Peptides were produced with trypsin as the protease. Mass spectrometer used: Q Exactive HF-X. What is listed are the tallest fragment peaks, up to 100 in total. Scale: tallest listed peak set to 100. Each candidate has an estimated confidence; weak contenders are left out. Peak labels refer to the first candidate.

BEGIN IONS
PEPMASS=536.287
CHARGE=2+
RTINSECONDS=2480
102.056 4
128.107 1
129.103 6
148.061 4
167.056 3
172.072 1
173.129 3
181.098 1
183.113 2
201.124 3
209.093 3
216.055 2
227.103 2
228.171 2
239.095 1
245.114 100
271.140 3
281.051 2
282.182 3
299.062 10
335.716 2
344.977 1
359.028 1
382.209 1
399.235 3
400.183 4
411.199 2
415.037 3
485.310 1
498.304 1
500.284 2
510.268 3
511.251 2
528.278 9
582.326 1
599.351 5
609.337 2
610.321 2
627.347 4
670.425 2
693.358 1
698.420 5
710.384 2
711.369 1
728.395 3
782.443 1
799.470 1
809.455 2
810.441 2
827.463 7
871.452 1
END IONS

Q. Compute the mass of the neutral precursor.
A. With 1.00728 as the proton mass, (m/z − 1.00728) × 2 = 1070.559 Da.

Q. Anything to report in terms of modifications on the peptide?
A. Modifications to report: none.

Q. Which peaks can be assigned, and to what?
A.
102.056	immonium E
148.061	y1
172.072	internal GN
173.129	a2
183.113	b2-H2O
201.124	b2
227.103	y2-H2O
228.171	internal VK
245.114	y2
271.140	internal GNV
282.182	b3-H2O
399.235	internal VKGN
400.183	internal GNVE
485.310	b5
582.326	b6-NH3
599.351	b6
670.425	a7
698.420	b7
799.470	a8
809.455	b8-H2O
810.441	b8-NH3
827.463	b8
871.452	y8

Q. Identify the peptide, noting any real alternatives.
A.
#1 VTVKGNVEPE (secure, 99%)

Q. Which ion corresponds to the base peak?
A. The peak at m/z 245.114 belongs to y2, i.e. the last 2 residues (PE), charge 1+.

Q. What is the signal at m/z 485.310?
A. m/z 485.310 is due to b5, that is, the first 5 residues (VTVKG), charge 1+.

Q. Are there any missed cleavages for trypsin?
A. Yes, 1: after K4.